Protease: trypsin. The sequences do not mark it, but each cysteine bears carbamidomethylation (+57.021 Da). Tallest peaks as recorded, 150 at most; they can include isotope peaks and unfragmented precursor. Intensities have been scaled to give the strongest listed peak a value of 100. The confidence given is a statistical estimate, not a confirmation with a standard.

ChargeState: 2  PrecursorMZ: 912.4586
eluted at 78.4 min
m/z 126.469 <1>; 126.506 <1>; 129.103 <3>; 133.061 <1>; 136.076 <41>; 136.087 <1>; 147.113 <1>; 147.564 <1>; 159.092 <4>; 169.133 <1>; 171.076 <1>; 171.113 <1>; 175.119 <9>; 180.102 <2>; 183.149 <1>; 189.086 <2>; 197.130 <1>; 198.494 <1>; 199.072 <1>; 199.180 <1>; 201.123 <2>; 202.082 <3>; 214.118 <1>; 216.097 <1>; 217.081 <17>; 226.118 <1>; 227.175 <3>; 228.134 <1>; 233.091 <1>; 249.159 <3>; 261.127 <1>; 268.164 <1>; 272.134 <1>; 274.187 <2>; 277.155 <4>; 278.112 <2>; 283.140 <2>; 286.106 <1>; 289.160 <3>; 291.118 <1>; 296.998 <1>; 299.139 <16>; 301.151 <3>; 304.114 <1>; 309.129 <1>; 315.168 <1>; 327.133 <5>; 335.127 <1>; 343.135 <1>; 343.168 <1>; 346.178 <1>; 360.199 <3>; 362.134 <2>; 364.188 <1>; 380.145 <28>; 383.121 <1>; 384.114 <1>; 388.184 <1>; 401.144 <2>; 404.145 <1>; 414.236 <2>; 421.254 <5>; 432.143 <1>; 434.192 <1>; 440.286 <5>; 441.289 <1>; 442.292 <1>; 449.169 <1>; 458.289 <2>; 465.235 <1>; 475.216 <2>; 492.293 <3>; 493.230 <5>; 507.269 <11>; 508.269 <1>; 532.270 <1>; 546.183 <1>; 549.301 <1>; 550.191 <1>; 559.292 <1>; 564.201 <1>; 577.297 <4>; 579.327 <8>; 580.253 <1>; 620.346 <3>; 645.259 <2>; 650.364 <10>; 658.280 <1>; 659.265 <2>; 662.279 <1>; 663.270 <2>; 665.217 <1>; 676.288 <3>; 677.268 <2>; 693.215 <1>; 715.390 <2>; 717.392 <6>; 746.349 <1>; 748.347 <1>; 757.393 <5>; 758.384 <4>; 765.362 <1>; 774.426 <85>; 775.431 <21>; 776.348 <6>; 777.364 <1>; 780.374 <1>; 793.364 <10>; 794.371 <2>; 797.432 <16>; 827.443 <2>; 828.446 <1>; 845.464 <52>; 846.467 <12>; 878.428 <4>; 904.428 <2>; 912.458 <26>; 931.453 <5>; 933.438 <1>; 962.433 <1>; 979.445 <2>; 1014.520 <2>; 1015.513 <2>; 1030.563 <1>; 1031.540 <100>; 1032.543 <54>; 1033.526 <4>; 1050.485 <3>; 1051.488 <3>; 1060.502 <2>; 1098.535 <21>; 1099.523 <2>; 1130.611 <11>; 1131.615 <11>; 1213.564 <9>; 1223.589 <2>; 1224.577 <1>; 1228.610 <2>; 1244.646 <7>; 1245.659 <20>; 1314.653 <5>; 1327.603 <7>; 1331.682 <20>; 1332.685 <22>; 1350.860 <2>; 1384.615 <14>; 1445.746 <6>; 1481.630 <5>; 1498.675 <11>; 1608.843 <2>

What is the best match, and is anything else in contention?
1) SEYLSNVWAPGIFANR	0.99

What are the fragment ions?
136.076  Imm-Y
159.092  Imm-W
171.113  internal GI
175.119  y1
189.086  a2
199.072  b2-18
201.123  internal LS
202.082  internal SN
214.118  internal NV
217.081  b2
226.118  internal APG
249.159  internal YL-28
268.164  internal PGI
272.134  y2-17
277.155  internal YL
283.140  internal SNV-18
289.160  y2
301.151  internal SNV
315.168  internal LSN
343.168  y3-17
346.178  internal YLS-18
360.199  y3
362.134  b3-18
364.188  internal YLS
380.145  b3
414.236  internal LSNV
465.235  a4
475.216  b4-18
493.230  b4
507.269  y4
508.269  y4 isotope
580.253  b5
620.346  y5
676.288  b6-18
677.268  b6-17
757.393  y7-17
774.426  y7
775.431  y7 isotope
776.348  b7-17
793.364  b7
794.371  b7 isotope
845.464  y8
846.467  y8 isotope
962.433  b8-17
979.445  b8
1014.520  y9-17
1031.540  y9
1032.543  y9 isotope
1050.485  b9
1051.488  b9 isotope
1130.611  y10
1131.615  y10 isotope
1244.646  y11
1314.653  y12-17
1331.682  y12
1332.685  y12 isotope
Likely co-fragmented peptide: YYNGNDWDFASAFVR (2+), giving y2 274.187, b2 327.133, y3 421.254, y4 492.293, y5 579.327, y6 650.364, y7 797.432, y8 912.458, y9 1098.535, y10 1213.564, y11 1327.603, y13 1498.675